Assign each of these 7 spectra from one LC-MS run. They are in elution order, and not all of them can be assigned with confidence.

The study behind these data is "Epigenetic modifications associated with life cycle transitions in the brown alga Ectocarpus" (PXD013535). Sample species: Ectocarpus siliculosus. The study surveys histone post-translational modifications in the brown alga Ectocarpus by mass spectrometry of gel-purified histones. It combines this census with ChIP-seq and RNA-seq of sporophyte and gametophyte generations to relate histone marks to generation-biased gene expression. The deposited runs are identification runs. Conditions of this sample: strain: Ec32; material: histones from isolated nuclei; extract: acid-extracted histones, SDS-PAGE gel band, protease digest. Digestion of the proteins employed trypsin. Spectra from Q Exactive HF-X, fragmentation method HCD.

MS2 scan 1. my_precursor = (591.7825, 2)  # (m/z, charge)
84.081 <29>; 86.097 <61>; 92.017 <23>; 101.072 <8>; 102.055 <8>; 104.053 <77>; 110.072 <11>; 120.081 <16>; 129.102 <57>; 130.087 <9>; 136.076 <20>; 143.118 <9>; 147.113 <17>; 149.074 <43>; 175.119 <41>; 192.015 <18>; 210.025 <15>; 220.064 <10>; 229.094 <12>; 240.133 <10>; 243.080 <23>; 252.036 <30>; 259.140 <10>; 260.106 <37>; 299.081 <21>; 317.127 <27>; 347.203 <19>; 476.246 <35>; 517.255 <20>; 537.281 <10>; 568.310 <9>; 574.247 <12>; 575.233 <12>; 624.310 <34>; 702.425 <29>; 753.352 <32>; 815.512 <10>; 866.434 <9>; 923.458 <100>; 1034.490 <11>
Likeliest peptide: MQGLESAQYR
Probability correct: 99%
Mods: none; Monoisotopic mass: 1181.5499 Da; Mass error: +0.5 ppm; Bonds covered: 6 of 9; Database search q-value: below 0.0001
Assignments:
84.081 <29> ?; 86.097 <61> imm L/I; 92.017 <23> ?; 101.072 <8> imm Q; 102.055 <8> imm E; 104.053 <77> imm M; 110.072 <11> ?; 120.081 <16> ?; 129.102 <57> ?; 130.087 <9> ?; 136.076 <20> imm Y; 143.118 <9> ?; 147.113 <17> ?; 149.074 <43> ?; 175.119 <41> y1; 192.015 <18> ?; 210.025 <15> ?; 220.064 <10> ?; 229.094 <12> ?; 240.133 <10> ?; 243.080 <23> b2-NH3; 252.036 <30> ?; 259.140 <10> ?; 260.106 <37> b2; 299.081 <21> ?; 317.127 <27> b3; 347.203 <19> ?; 476.246 <35> ?; 517.255 <20> y9-H2O 2+; 537.281 <10> y4; 568.310 <9> ?; 574.247 <12> ?; 575.233 <12> ?; 624.310 <34> y5; 702.425 <29> ?; 753.352 <32> y6; 815.512 <10> ?; 866.434 <9> y7; 923.458 <100> y8; 1034.490 <11> y9-NH3

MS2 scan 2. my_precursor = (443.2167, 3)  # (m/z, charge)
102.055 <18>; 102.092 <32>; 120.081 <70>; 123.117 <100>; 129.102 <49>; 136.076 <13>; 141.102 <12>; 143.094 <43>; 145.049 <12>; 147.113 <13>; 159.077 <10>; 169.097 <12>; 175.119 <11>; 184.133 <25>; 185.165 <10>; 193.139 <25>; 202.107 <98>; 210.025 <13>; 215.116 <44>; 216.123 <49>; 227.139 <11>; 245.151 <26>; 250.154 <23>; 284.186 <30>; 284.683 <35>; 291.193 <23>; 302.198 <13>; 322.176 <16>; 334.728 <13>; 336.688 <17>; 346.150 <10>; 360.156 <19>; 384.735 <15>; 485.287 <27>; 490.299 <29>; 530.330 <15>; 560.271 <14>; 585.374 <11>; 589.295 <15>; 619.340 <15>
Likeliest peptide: APFDMFEGGTKK
Probability correct: 90%
Mods: none; Monoisotopic mass: 1326.6278 Da; Mass error: +0.3 ppm; Bonds covered: 4 of 11; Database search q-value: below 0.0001
Assignments:
102.055 <18> imm E; 102.092 <32> ?; 120.081 <70> imm F; 123.117 <100> ?; 129.102 <49> y1-H2O; 136.076 <13> ?; 141.102 <12> a2; 143.094 <43> ?; 145.049 <12> ?; 147.113 <13> y1; 159.077 <10> ?; 169.097 <12> b2; 175.119 <11> ?; 184.133 <25> ?; 185.165 <10> ?; 193.139 <25> ?; 202.107 <98> ?; 210.025 <13> ?; 215.116 <44> ?; 216.123 <49> ?; 227.139 <11> ?; 245.151 <26> ?; 250.154 <23> ?; 284.186 <30> ?; 284.683 <35> ?; 291.193 <23> ?; 302.198 <13> ?; 322.176 <16> ?; 334.728 <13> ?; 336.688 <17> ?; 346.150 <10> ?; 360.156 <19> ?; 384.735 <15> ?; 485.287 <27> ?; 490.299 <29> y5; 530.330 <15> ?; 560.271 <14> ?; 585.374 <11> ?; 589.295 <15> ?; 619.340 <15> y6

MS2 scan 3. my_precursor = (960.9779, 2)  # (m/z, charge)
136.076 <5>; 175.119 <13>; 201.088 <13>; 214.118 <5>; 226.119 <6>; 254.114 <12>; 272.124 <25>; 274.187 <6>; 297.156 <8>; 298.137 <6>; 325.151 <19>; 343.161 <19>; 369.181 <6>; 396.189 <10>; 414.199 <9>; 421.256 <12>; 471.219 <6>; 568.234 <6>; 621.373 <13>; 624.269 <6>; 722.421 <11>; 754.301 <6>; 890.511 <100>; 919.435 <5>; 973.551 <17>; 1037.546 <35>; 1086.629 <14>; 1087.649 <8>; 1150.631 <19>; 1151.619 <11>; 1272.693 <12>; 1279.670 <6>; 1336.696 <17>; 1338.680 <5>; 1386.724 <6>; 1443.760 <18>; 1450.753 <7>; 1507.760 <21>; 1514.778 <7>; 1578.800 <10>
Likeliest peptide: EAAAAGNGEIM(+15.99)PATSLFVR
Probability correct: 99%
Mods: oxidation on M11; Monoisotopic mass: 1919.9411 Da; Mass error: +0.1 ppm; Bonds covered: 15 of 18; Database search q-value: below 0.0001
Assignments:
136.076 <5> ?; 175.119 <13> y1; 201.088 <13> b2; 214.118 <5> internal AAA; 226.119 <6> ?; 254.114 <12> b3-H2O; 272.124 <25> b3; 274.187 <6> y2; 297.156 <8> ?; 298.137 <6> ?; 325.151 <19> b4-H2O; 343.161 <19> b4; 369.181 <6> ?; 396.189 <10> b5-H2O; 414.199 <9> b5; 421.256 <12> y3; 471.219 <6> b6; 568.234 <6> b7-NH3; 621.373 <13> y5; 624.269 <6> b8-H2O; 722.421 <11> y6; 754.301 <6> b9-NH3; 890.511 <100> y8; 919.435 <5> ?; 973.551 <17> y9-CH4SO; 1037.546 <35> y9; 1086.629 <14> y10-CH4SO; 1087.649 <8> ?; 1150.631 <19> y10; 1151.619 <11> ?; 1272.693 <12> y12-CH4SO; 1279.670 <6> y11; 1336.696 <17> y12; 1338.680 <5> ?; 1386.724 <6> ?; 1443.760 <18> y14-CH4SO; 1450.753 <7> ?; 1507.760 <21> y14; 1514.778 <7> ?; 1578.800 <10> y15

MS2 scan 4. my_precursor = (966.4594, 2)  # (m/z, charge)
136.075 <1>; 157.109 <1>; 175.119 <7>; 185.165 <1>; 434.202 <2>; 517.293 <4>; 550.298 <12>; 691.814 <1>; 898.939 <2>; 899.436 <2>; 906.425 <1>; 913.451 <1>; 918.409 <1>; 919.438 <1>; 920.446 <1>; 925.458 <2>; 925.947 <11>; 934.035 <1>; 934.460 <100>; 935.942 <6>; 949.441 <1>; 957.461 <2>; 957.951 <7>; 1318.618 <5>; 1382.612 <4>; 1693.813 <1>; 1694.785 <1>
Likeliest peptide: RGMSIM(+15.99)NSFINDVFER
Probability correct: 35%
Runners-up: RGM(+15.99)SIMNSFINDVFER (25%)
Too few site-determining ions to place the modification firmly.
Assignments for the leading candidate:
136.075 <1> ?; 157.109 <1> y1-H2O; 175.119 <7> y1; 185.165 <1> ?; 434.202 <2> y3-NH3; 517.293 <4> ?; 550.298 <12> y4; 691.814 <1> b12 2+; 898.939 <2> ?; 899.436 <2> ?; 906.425 <1> ?; 913.451 <1> ?; 918.409 <1> ?; 919.438 <1> ?; 920.446 <1> ?; 925.458 <2> ?; 925.947 <11> ?; 934.035 <1> ?; 934.460 <100> precursor-CH4SO 2+; 935.942 <6> ?; 949.441 <1> ?; 957.461 <2> precursor-H2O 2+; 957.951 <7> precursor-NH3 2+; 1318.618 <5> b12-CH4SO; 1382.612 <4> b12; 1693.813 <1> ?; 1694.785 <1> ?

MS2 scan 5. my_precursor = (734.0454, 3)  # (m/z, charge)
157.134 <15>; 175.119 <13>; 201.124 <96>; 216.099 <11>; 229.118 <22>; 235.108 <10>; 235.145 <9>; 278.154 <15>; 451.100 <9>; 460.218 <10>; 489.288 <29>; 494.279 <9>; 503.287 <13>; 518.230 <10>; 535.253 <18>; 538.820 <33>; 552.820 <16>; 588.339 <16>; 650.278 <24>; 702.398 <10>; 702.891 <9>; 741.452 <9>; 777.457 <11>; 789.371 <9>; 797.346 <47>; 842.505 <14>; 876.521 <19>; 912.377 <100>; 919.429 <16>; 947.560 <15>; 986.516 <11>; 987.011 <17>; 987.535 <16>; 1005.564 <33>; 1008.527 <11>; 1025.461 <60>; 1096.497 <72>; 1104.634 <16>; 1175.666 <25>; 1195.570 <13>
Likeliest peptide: DIKEK(+14.02)LTYVALDFDQEMK
Probability correct: 50%
Runners-up: DIK(+14.02)EKLTYVALDFDQEMK (50%)
Too few site-determining ions to place the modification firmly.
Assignments for the leading candidate:
157.134 <15> ?; 175.119 <13> ?; 201.124 <96> a2; 216.099 <11> ?; 229.118 <22> b2; 235.108 <10> ?; 235.145 <9> ?; 278.154 <15> y2; 451.100 <9> ?; 460.218 <10> ?; 489.288 <29> ?; 494.279 <9> b8-H2O 2+; 503.287 <13> b8 2+; 518.230 <10> y4-NH3; 535.253 <18> y4; 538.820 <33> ?; 552.820 <16> b9 2+; 588.339 <16> b10 2+; 650.278 <24> y5; 702.398 <10> b12 2+; 702.891 <9> ?; 741.452 <9> b6; 777.457 <11> ?; 789.371 <9> ?; 797.346 <47> y6; 842.505 <14> b7; 876.521 <19> ?; 912.377 <100> y7; 919.429 <16> ?; 947.560 <15> ?; 986.516 <11> y16 2+; 987.011 <17> y16 2+ isotope; 987.535 <16> ?; 1005.564 <33> b8; 1008.527 <11> ?; 1025.461 <60> y8; 1096.497 <72> y9; 1104.634 <16> b9; 1175.666 <25> b10; 1195.570 <13> y10

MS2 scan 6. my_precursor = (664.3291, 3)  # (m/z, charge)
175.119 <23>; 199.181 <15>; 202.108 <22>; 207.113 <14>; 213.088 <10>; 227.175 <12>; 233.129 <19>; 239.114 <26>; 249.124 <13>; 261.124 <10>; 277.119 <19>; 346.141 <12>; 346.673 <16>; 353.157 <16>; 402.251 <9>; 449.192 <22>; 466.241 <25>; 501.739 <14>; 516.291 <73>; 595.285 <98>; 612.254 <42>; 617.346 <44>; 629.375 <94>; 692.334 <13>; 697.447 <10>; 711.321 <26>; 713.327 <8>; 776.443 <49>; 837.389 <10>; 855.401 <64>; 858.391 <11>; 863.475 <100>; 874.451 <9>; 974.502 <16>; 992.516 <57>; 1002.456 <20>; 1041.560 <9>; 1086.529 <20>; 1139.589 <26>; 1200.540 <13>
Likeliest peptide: AQGLTWFTPDEQPLMTR
Probability correct: 90%
Mods: none; Monoisotopic mass: 1989.9618 Da; Mass error: +1.8 ppm; Bonds covered: 4 of 16; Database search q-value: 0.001
Assignments:
175.119 <23> y1; 199.181 <15> ?; 202.108 <22> ?; 207.113 <14> ?; 213.088 <10> ?; 227.175 <12> ?; 233.129 <19> ?; 239.114 <26> b3-H2O; 249.124 <13> ?; 261.124 <10> ?; 277.119 <19> ?; 346.141 <12> ?; 346.673 <16> ?; 353.157 <16> ?; 402.251 <9> ?; 449.192 <22> ?; 466.241 <25> ?; 501.739 <14> ?; 516.291 <73> ?; 595.285 <98> ?; 612.254 <42> ?; 617.346 <44> y5; 629.375 <94> ?; 692.334 <13> ?; 697.447 <10> ?; 711.321 <26> ?; 713.327 <8> ?; 776.443 <49> ?; 837.389 <10> ?; 855.401 <64> ?; 858.391 <11> ?; 863.475 <100> ?; 874.451 <9> y7; 974.502 <16> ?; 992.516 <57> ?; 1002.456 <20> ?; 1041.560 <9> ?; 1086.529 <20> y9; 1139.589 <26> ?; 1200.540 <13> ?

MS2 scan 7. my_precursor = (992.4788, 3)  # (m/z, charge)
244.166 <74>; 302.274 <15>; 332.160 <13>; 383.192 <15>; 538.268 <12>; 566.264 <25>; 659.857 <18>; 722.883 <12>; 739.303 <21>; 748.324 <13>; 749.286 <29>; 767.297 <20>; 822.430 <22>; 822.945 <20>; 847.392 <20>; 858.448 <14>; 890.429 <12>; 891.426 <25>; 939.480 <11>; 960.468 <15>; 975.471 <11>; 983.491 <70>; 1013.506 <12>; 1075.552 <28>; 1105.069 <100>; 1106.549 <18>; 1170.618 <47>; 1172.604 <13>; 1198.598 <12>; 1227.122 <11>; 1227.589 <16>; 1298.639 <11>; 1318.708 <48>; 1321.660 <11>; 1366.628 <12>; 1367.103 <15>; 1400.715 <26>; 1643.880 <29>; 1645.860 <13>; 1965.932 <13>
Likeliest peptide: YDSGTGWPSFYAPIDPEHVIERVDPK
Probability correct: 60%
Assignments:
244.166 <74> y2; 302.274 <15> ?; 332.160 <13> internal PSF; 383.192 <15> ?; 538.268 <12> ?; 566.264 <25> ?; 659.857 <18> y11 2+; 722.883 <12> ?; 739.303 <21> a7; 748.324 <13> ?; 749.286 <29> b7-H2O; 767.297 <20> b7; 822.430 <22> y14 2+; 822.945 <20> ?; 847.392 <20> ?; 858.448 <14> ?; 890.429 <12> ?; 891.426 <25> ?; 939.480 <11> y16 2+; 960.468 <15> ?; 975.471 <11> ?; 983.491 <70> ?; 1013.506 <12> ?; 1075.552 <28> ?; 1105.069 <100> y19 2+; 1106.549 <18> ?; 1170.618 <47> ?; 1172.604 <13> ?; 1198.598 <12> ?; 1227.122 <11> ?; 1227.589 <16> ?; 1298.639 <11> ?; 1318.708 <48> y11; 1321.660 <11> ?; 1366.628 <12> b24 2+; 1367.103 <15> ?; 1400.715 <26> ?; 1643.880 <29> y14; 1645.860 <13> ?; 1965.932 <13> ?